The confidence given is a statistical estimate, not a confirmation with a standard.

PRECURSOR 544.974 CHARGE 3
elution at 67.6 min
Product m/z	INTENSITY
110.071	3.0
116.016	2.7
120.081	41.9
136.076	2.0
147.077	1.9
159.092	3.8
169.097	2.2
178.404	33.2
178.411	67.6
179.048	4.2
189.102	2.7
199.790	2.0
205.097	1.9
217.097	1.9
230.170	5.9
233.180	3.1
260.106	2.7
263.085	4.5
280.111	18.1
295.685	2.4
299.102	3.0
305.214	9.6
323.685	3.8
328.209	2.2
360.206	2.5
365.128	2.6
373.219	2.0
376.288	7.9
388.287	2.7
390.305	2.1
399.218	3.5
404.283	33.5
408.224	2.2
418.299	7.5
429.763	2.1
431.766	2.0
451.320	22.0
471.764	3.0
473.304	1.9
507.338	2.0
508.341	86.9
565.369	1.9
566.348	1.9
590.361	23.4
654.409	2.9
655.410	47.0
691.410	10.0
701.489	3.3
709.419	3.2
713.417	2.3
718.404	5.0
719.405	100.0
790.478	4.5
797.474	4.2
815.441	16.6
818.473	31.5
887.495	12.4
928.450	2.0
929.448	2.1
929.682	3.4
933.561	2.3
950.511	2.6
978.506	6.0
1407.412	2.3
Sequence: [TMTpro]-VWEVC[Carbamidomethyl]FGK[TMTpro]
Confidence: 0.99
Theoretical neutral mass: 1631.8991 Da
Matched intensity: 65%
Bonds covered: 7 of 7
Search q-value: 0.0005
Species: Homo sapiens
Observed mass: 1631.900 Da
Residues whose order the peaks leave open: none
Interpreted peaks:
* 120.081 = imm F
* 159.092 = imm W
* 205.097 = int FG
* 260.106 = int VC[Carbamidomethyl]
* 305.214 = intact tag
* 328.209 = y3 2+
* 365.128 = int C[Carbamidomethyl]FG
* 376.288 = a1
* 404.283 = b1
* 408.224 = y4 2+
* 451.320 = y1
* 508.341 = y2
* 590.361 = b2
* 655.410 = y3
* 691.410 = a3
* 719.405 = b3
* 790.478 = a4
* 815.441 = y4
* 818.473 = b4
* 950.511 = a5
* 978.506 = b5

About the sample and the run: organism=Homo sapiens. Conditions of this sample: strain: HCT116; material: cell lysate; extract: soluble fraction after 48-58 °C heat gradient; multiplexed treatments: water control, O-acetyl-ADP-ribose, ADP-ribose, nicotinamide, NAD, AMP (1 mM each). Cleavage enzyme: trypsin. Instrument: Orbitrap Fusion Lumos (fragmentation by HCD).